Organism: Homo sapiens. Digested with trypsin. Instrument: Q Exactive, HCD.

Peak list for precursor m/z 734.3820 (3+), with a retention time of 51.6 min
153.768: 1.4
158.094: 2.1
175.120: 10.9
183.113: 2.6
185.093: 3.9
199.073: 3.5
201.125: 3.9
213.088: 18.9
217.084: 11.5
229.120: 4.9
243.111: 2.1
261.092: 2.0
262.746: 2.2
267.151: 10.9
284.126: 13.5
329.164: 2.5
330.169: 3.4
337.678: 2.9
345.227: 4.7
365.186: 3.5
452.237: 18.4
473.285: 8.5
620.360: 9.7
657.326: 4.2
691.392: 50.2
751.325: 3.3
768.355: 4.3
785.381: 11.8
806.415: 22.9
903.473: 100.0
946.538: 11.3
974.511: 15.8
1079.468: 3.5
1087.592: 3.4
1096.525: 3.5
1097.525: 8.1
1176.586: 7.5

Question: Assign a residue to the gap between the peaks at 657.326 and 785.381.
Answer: The residue mass of glutamine (Q) is 128.059, which matches the gap of 128.055.

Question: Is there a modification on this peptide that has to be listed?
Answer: No, there is none to report.

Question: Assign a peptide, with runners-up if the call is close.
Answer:
1. IDLSNNQISELAPDAFQGLR (high)

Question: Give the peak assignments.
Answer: 158.09 (y(1)-NH3) | 175.12 (y(1)) | 185.09 (int PD-CO) | 199.07 (int SE-H2O) | 201.13 (a(2)) | 213.09 (int PD) | 217.08 (int SE) | 229.12 (b(2)) | 243.11 (int NQ) | 284.13 (int APD) | 330.17 (int ISE) | 345.23 (y(3)) | 452.24 (y(8)^2) | 473.29 (y(4)) | 620.36 (y(5)) | 657.33 (b(6)) | 691.39 (y(6)) | 768.36 (b(7)-NH3) | 785.38 (b(7)) | 806.42 (y(7)) | 903.47 (y(8)) | 974.51 (y(9)) | 1087.59 (y(10)) | 1096.53 (b(10)-H2O) | 1097.53 (b(10)-NH3)

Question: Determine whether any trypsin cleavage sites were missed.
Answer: The peptide contains none.

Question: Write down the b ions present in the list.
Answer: b2, b6 and b7.